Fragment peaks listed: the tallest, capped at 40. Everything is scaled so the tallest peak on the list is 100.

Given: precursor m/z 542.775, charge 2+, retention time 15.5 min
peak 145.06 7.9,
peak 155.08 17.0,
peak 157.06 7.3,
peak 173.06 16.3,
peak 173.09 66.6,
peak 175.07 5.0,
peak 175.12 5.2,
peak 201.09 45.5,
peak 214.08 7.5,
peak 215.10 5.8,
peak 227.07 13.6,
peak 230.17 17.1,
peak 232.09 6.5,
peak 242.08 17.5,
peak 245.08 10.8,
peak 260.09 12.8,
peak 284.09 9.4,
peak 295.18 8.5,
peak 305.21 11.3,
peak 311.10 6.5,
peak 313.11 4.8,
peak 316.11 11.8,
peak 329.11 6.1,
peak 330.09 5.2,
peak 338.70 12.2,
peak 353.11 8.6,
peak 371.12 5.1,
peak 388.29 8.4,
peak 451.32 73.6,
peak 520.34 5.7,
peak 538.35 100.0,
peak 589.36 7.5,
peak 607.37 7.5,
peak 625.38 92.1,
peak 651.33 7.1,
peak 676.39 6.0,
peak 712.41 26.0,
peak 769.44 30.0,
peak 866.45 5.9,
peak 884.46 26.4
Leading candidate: AEDGSSSK(+304.21) [99%]
Mods: a TMTpro tag on K8; Chemical formula: C37[13C]7H74N10[15N]2O19; Monoisotopic mass: 1083.5369 Da; Share of listed intensity explained: 81%; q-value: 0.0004; Protein match: Ribosome-binding protein 1 (Rrbp1, Q99PL5); Residues: 1593-1600; Species: Mus musculus; Observed mass: 1083.535 Da; Stretches of unproven order: A1-E2
Peaks accounted for:
peak 145.06 7.9 "int GS",
peak 155.08 17.0 "unassigned",
peak 157.06 7.3 "int SS-H2O",
peak 173.06 16.3 "int DG",
peak 173.09 66.6 "a2",
peak 175.07 5.0 "int SS",
peak 175.12 5.2 "unassigned",
peak 201.09 45.5 "b2",
peak 214.08 7.5 "int GSS-H2O",
peak 215.10 5.8 "unassigned",
peak 227.07 13.6 "int ED-H2O",
peak 230.17 17.1 "unassigned",
peak 232.09 6.5 "int GSS",
peak 242.08 17.5 "int DGS-H2O",
peak 245.08 10.8 "int ED",
peak 260.09 12.8 "int DGS",
peak 284.09 9.4 "unassigned",
peak 295.18 8.5 "unassigned",
peak 305.21 11.3 "intact tag",
peak 311.10 6.5 "unassigned",
peak 313.11 4.8 "unassigned",
peak 316.11 11.8 "b3",
peak 329.11 6.1 "unassigned",
peak 330.09 5.2 "unassigned",
peak 338.70 12.2 "unassigned",
peak 353.11 8.6 "unassigned",
peak 371.12 5.1 "unassigned",
peak 388.29 8.4 "unassigned",
peak 451.32 73.6 "y1",
peak 520.34 5.7 "y2-H2O",
peak 538.35 100.0 "y2",
peak 589.36 7.5 "unassigned",
peak 607.37 7.5 "y3-H2O",
peak 625.38 92.1 "y3",
peak 651.33 7.1 "unassigned",
peak 676.39 6.0 "unassigned",
peak 712.41 26.0 "y4",
peak 769.44 30.0 "y5",
peak 866.45 5.9 "y6-H2O",
peak 884.46 26.4 "y6"

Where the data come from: The sample was prepared from Mus musculus. Conditions of this sample: material: chondrocytes; extract: total protein (unenriched); fraction: 05. Protease: trypsin. The spectra were recorded on Orbitrap Fusion Lumos.